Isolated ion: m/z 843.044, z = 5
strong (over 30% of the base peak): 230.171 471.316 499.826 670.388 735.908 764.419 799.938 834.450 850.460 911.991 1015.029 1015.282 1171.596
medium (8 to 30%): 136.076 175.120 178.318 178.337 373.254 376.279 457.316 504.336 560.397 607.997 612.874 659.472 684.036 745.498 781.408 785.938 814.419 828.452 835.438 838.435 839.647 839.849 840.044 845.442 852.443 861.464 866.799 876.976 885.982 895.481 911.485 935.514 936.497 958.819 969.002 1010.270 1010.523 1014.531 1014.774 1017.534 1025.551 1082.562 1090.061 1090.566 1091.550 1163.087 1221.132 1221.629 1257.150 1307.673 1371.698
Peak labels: 670.388 [b9 2+], 764.419 [b11 2+], 1171.596 [y17 2+], 799.938 [b12 2+], 471.316 [b5 2+], 230.171 [whole tag], 499.826 [b6 2+], 911.991 [y13 2+ iso1], 735.908 [b10 2+], 834.450 [y7], 850.460 [b13 2+], 607.997 [y13 3+], 1221.629 [y18 2+ iso1], 1090.566 [y16 2+ iso1], 175.120 [y1], 969.002 [y14 2+], 885.982 [b14 2+], 911.485 [y13 2+], 840.044 [precursor-NH3 5+ iso2], 612.874 [b8 2+], 373.254 [b3 2+], 935.514 [b15 2+], 1025.551 [y15 2+], 781.408 [y17 3+], 136.076 [imm(Y)], 839.849 [precursor-NH3 5+ iso1], 876.976 [b14-H2O 2+], 1221.132 [y18 2+], 839.647 [precursor-NH3 5+], 1090.061 [y16 2+], 1163.087 [y17-NH3 2+], 745.498 [b3], 814.419 [y18 3+], 684.036 [y15 3+]
Candidates, best first:
1) (+229.16)-SAK(+229.16)PVGPEDMGATAVYELDTEK(+229.16)ERDAQAIFER, probability 0.99
Elemental formula: C175[13C]12H299N44[15N]3O60S; Calculated monoisotopic mass: 4210.1825 Da; Matched intensity: 64%; Backbone bonds with an ion: 17 of 31; Protein's organism: Homo sapiens; Measured neutral mass: 4210.184 Da; Order taken from the database: S1-K3, P4-V5, P7-E8, T20-D25, A26-E31

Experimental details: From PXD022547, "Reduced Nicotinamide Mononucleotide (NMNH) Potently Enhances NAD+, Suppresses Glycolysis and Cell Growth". The sample was taken from Homo sapiens. The sample: material: cultured cells. Protease: trypsin. Measured on Orbitrap Fusion Lumos (HCD).